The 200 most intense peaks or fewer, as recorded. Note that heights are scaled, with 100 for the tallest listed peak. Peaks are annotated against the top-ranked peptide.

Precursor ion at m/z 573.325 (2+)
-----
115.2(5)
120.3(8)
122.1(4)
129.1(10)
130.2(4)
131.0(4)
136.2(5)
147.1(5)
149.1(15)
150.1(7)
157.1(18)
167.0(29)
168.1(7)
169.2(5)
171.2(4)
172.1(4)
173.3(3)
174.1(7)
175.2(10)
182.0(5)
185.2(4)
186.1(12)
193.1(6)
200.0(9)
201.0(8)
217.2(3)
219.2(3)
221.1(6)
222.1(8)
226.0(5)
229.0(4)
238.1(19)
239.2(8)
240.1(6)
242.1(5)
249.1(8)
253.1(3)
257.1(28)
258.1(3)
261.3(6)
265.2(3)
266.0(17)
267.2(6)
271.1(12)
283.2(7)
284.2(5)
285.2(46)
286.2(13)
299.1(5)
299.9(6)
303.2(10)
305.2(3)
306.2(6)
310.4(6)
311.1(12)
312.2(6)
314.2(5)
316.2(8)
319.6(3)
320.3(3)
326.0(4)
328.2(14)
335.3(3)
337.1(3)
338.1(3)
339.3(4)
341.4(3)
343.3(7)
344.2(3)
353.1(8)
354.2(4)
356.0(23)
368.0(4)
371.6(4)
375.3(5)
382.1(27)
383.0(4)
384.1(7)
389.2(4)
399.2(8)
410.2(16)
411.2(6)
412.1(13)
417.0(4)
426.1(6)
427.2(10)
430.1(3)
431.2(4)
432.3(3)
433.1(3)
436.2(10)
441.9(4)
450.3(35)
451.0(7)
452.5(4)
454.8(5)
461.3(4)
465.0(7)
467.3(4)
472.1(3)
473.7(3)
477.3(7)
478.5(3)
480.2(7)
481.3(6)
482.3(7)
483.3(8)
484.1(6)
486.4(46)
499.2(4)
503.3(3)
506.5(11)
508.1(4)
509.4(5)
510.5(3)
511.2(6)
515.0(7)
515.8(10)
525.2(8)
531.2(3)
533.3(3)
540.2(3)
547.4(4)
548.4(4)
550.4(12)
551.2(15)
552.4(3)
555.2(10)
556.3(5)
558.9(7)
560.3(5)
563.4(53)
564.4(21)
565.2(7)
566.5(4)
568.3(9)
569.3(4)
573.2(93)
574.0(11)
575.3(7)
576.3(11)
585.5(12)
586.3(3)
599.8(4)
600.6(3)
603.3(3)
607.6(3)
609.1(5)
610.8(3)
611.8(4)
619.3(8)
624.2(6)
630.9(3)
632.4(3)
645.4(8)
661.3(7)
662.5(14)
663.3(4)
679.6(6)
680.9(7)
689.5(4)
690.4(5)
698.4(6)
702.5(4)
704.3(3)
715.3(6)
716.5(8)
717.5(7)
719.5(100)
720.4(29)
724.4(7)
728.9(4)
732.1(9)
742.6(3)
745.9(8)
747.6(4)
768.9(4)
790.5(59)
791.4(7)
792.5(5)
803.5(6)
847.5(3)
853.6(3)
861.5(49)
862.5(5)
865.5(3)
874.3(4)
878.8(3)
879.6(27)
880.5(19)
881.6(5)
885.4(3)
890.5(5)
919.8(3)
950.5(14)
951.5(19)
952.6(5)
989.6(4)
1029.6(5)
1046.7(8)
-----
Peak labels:
| m/z | ion |
|---|---|
| 719.5 | y6 |
| 790.5 | y7 |
| 563.4 | y4 |
| 861.5 | y8 |
| 285.2 | b3 |
| 450.3 | y3 |
| 720.4 | y6 iso1 |
| 157.1 | b2 |
| 410.2 | b5-NH3 |
| 328.2 | a4 |
| 662.5 | y5 |
| 427.2 | b5 |
| 303.2 | y2 |
| 129.1 | a2 |
| 175.2 | y1 |
| 120.3 | immonium F |
| 791.4 | y7 iso1 |
| 411.2 | b5-NH3 iso1 |
| 862.5 | y8 iso1 |
| 663.3 | y5 iso1 |
| 989.6 | y9 |
Suggested sequence: VGQAAGVIFQR
How sure: 0.99
Runners-up: none close
Modified residues: none | Molecular formula: C51H84N16O14 | Theoretical neutral mass: 1144.6353 Da | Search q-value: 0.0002 | Species: Methylorubrum extorquens | Measured neutral mass: 1144.635 Da | Residues whose order the peaks leave open: V1-G2

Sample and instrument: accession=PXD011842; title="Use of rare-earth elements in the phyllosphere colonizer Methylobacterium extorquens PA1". Organism of origin: Methylorubrum extorquens PA1. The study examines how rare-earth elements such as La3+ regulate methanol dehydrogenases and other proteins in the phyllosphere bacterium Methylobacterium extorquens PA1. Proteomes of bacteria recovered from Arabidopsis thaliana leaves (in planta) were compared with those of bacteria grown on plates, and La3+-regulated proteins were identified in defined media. Sample details: strain: PA1; material: bacterial cells. Proteins were subjected to digestion with trypsin. Mass spectrometer: Orbitrap Fusion. Fragmentation method: HCD. Fragments were measured at unit resolution, so match them within 0.5 m/z.